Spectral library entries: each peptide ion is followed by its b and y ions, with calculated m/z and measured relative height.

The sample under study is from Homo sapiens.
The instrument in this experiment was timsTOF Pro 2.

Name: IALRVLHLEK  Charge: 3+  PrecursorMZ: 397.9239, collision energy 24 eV
389.2395 / 297 <y3>
402.2661 / 317 <b7++>
447.7796 / 217 <y7++>
454.3136 / 137 <b4>
458.8082 / 351 <b8++>
504.3217 / 422 <y8++>
523.3295 / 212 <b9++>
526.2984 / 196 <y4>
539.8402 / 999 <y9++>
553.3820 / 461 <b5>
639.3824 / 176 <y5>
666.4661 / 182 <b6>
738.4509 / 155 <y6>
803.5250 / 465 <b7>

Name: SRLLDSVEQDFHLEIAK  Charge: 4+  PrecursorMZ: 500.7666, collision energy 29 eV
218.1499 / 210 <y2>
355.7134 / 545 <y6++>
357.2245 / 289 <b3>
470.3085 / 524 <b4>
486.7611 / 359 <y8++>
550.7904 / 380 <y9++>
573.3607 / 520 <y5>
585.3355 / 999 <b5>
615.3117 / 660 <y10++>
664.8459 / 582 <y11++>
672.3675 / 987 <b6>
708.3619 / 376 <y12++>
710.4196 / 256 <y6>
771.4359 / 330 <b7>
857.4880 / 380 <y7>
972.5149 / 450 <y8>

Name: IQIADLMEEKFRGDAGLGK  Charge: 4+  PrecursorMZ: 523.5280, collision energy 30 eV
374.2398 / 176 <y4>
445.2769 / 247 <y5>
524.7985 / 283 <y10++>
541.2980 / 288 <b5>
586.3050 / 352 <b10++>
589.3198 / 125 <y11++>
617.3253 / 265 <y7>
653.8411 / 224 <y12++>
654.3821 / 217 <b6>
659.8392 / 247 <b11++>
719.3614 / 477 <y13++>
773.4265 / 161 <y8>
775.9034 / 189 <y14++>
785.4226 / 161 <b7>
823.9140 / 275 <b14++>
833.4169 / 999 <y15++>
868.9354 / 382 <y16++>
920.4948 / 222 <y9>
925.4775 / 262 <y17++>
944.4853 / 59 <b17++>
1048.5898 / 61 <y10>
1177.6324 / 260 <y11>
1306.6750 / 153 <y12>

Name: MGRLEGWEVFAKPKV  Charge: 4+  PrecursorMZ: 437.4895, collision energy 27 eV
343.2340 / 896 <y3>
345.1703 / 668 <b3>
471.3289 / 713 <y4>
542.3661 / 338 <y5>
644.3185 / 999 <b6>
689.4344 / 727 <y6>
788.5029 / 624 <y7>
830.3978 / 654 <b7>
917.5455 / 507 <y8>
959.4404 / 287 <b8>

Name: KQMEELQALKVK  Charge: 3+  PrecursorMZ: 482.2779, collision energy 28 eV
279.7023 / 539 <y5++>
374.2762 / 539 <y3>
380.1889 / 379 <b6++>
388.2013 / 376 <b3>
487.3603 / 288 <y4>
517.2439 / 276 <b4>
536.2788 / 222 <b9++>
558.3973 / 999 <y5>
594.8365 / 254 <y10++>
600.3263 / 216 <b10++>
646.2865 / 946 <b5>
649.8605 / 413 <b11++>
686.4559 / 874 <y6>
759.3705 / 485 <b6>
799.5400 / 294 <y7>
887.4291 / 323 <b7>
928.5826 / 163 <y8>
1057.6252 / 257 <y9>
1071.5503 / 254 <b9>

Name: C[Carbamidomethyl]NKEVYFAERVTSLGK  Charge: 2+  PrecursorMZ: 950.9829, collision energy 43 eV
317.2183 / 999 <y3>
505.2980 / 578 <y5>
532.2184 / 834 <b4>
604.3665 / 898 <y6>
631.2868 / 632 <b5>
889.5101 / 733 <y8>
960.5472 / 385 <y9>
1107.6157 / 706 <y10>

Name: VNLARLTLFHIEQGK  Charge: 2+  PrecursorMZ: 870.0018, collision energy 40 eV
214.1186 / 746 <b2>
332.1928 / 894 <y3>
461.2354 / 478 <y4>
574.3195 / 647 <y5>
711.3784 / 647 <y6>
858.4468 / 999 <y7>
1278.7681 / 457 <b11>
1407.8107 / 478 <b12>

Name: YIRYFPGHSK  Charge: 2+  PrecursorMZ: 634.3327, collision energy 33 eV
371.2037 / 544 <y3>
433.2558 / 779 <b3>
525.2780 / 999 <y5>
672.3464 / 620 <y6>
743.3875 / 944 <b5>
835.4097 / 751 <y7>
840.4403 / 317 <b6>
897.4617 / 813 <b7>
991.5108 / 489 <y8>
1034.5206 / 475 <b8>

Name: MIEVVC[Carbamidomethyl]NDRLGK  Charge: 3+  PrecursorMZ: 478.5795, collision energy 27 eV
245.1318 / 255 <b2>
374.1744 / 266 <b3>
431.7136 / 455 <y7++>
473.2428 / 255 <b4>
473.3195 / 396 <y4>
481.2478 / 470 <y8++>
530.7820 / 999 <y9++>
588.3464 / 178 <y5>
595.3033 / 433 <y10++>
644.3129 / 363 <b11++>
651.8453 / 762 <y11++>
702.3893 / 392 <y6>
732.3419 / 37 <b6>
846.3848 / 100 <b7>
862.4200 / 851 <y7>
961.4884 / 370 <y8>
1060.5568 / 211 <y9>
1189.5994 / 440 <y10>

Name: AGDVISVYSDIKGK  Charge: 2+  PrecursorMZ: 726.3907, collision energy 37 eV
244.0928 / 999 <b3>
343.1612 / 800 <b4>
456.2453 / 706 <b5>
543.2773 / 492 <b6>
642.3457 / 403 <b7>
647.3723 / 539 <y6>
805.4091 / 403 <b8>
810.4356 / 466 <y7>
892.4411 / 183 <b9>
909.5040 / 272 <y8>
996.5360 / 863 <y9>
1109.6201 / 241 <y10>
1208.6885 / 288 <y11>
1323.7155 / 319 <y12>